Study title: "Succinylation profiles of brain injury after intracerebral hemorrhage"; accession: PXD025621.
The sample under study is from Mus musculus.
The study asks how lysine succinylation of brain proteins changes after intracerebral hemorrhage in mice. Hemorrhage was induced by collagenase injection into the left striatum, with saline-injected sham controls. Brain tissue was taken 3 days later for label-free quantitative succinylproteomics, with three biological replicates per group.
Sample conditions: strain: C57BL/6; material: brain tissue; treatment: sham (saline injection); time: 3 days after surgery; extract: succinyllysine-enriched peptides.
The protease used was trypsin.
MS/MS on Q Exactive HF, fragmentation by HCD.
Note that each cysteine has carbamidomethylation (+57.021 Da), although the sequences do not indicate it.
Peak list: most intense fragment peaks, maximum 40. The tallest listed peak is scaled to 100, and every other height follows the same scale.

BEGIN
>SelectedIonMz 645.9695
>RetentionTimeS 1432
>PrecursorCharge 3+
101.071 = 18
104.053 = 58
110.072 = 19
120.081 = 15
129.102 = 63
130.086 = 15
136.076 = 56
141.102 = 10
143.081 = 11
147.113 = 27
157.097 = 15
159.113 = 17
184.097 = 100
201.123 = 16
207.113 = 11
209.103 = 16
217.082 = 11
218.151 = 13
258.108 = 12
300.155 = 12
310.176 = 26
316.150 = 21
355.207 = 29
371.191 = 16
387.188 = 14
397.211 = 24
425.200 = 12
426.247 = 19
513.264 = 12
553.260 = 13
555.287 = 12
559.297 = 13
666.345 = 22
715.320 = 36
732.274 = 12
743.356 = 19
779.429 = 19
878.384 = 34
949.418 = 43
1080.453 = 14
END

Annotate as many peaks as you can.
{"147.11": "y1 +K", "218.15": "y2 +A", "355.21": "y3 +H", "426.25": "y4 +A", "555.29": "y5 +E", "715.32": "y6 +C", "878.38": "y7 +Y", "949.42": "y8 +A", "1080.45": "y9 +M", "743.36": "b7", "129.10": "y1-H2O", "130.09": "y1-NH3", "201.12": "y2-NH3", "397.21": "b3-H2O", "159.11": "a2", "143.08": "int(AA)", "209.10": "int(AH)", "258.11": "int(AAD)", "300.16": "int(K(succ)A)", "316.15": "int(SK(succ))", "371.19": "int(K(succ)AA)", "387.19": "int(SK(succ)A)", "104.05": "Imm-M", "110.07": "Imm-H", "136.08": "Imm-Y"}

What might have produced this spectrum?
VSK(succ)AAADLMAYCEAHAK
How sure: 99%